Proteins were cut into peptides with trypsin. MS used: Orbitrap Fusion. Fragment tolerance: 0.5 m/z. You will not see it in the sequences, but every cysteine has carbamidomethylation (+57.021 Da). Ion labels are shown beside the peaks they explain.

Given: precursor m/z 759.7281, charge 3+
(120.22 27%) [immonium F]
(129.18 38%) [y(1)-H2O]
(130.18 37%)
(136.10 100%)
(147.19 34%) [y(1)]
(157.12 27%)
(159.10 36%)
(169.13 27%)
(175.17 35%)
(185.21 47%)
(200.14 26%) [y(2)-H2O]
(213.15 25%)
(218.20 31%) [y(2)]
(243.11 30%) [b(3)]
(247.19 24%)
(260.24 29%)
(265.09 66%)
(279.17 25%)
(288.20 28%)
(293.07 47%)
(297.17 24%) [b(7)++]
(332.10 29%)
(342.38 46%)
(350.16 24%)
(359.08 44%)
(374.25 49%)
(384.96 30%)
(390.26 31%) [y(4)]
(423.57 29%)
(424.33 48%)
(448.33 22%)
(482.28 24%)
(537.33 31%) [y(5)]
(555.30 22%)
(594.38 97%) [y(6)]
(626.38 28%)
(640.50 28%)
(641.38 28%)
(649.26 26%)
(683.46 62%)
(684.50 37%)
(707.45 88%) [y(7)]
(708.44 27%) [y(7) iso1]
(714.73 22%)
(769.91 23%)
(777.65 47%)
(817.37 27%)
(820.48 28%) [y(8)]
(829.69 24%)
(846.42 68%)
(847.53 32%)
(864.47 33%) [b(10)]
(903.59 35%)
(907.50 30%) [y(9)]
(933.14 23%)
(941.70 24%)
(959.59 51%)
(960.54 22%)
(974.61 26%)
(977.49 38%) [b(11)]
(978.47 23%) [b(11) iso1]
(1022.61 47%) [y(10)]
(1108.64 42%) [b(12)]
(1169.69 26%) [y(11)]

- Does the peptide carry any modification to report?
  The answer is no.

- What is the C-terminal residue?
  Lysine, written K.

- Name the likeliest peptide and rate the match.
  NGAVHGGALSLMFDSLLGFTAAK
Certainty: high, 99%

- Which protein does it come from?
  Acyl-coenzyme A thioesterase THEM4 (MSMEI_2855, I7G9X3), residues 132 to 154 (other genes whose proteins hold it: 1).

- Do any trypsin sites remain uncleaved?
  No.

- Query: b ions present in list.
  b3, b7, b10, b11 and b12.